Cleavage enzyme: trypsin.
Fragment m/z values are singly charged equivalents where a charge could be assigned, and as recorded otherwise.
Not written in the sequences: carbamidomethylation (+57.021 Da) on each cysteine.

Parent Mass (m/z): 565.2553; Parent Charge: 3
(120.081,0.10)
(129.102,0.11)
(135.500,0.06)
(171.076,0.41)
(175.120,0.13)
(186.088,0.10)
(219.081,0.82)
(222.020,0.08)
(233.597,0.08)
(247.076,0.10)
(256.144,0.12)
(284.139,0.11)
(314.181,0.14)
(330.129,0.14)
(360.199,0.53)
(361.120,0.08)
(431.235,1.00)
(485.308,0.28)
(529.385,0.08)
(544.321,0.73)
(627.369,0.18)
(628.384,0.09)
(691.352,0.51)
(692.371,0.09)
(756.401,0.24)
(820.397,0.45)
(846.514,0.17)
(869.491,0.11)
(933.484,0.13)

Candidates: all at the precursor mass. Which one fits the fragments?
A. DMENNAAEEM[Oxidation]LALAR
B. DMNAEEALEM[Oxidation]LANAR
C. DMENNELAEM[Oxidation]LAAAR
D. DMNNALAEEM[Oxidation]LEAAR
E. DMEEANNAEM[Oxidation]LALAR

B, sequence DMNAEEALEM[Oxidation]LANAR.

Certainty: 99%
Matched peaks:
ion	m/z
y1	175.12
y3	360.20
y4	431.24
y5	544.32
y6	691.35
y7	820.40
y8	933.48
b2	247.08
b3	361.12
y7-CH4SO	756.40
y8-CH4SO	869.49
a2	219.08
int. NA	186.09
int. AEE	330.13